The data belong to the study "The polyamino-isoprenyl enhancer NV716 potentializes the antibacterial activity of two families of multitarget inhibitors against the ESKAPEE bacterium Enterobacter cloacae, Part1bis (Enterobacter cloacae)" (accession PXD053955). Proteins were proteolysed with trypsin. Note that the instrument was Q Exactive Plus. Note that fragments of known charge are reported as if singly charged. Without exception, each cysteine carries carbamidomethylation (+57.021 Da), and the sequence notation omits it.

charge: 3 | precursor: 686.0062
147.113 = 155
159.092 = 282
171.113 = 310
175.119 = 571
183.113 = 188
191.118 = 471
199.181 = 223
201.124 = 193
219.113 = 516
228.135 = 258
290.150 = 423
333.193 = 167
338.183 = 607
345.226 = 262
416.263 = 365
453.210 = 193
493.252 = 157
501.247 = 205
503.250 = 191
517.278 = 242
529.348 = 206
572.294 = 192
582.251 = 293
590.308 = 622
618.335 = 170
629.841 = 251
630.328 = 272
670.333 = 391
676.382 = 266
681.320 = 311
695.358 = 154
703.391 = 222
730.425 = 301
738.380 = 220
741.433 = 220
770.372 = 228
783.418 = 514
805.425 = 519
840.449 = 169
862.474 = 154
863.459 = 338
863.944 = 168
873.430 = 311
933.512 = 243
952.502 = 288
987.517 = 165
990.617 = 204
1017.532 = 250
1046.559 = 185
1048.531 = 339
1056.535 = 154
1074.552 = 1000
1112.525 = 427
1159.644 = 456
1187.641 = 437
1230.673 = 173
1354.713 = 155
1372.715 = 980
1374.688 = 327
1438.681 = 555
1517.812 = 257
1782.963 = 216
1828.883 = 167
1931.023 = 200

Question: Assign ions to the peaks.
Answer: 175.119 is y1, 345.226 is y3, 416.263 is y4, 529.348 is y5, 676.382 is y6, 805.425 is y7, 952.502 is y8, 1112.525 is y9, 1438.681 is y12, 770.372 is y13²⁺, 219.113 is b2, 290.150 is b3, 517.278 is b6, 1048.531 is y9-CH4SO, 1374.688 is y12-CH4SO, 191.118 is a2, 228.135 is int. AGV

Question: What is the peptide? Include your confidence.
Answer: {"AFAAGVTPTQCFEM(ox)LAAVR": "99%"}

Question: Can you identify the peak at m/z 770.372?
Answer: The ion observed at m/z 770.372 is y13²⁺. It represents the last 13 residues (TPTQCFEMLAAVR), charge 2+.

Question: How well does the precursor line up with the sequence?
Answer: The computed m/z is 686.0045; the error is therefore +2.4 ppm.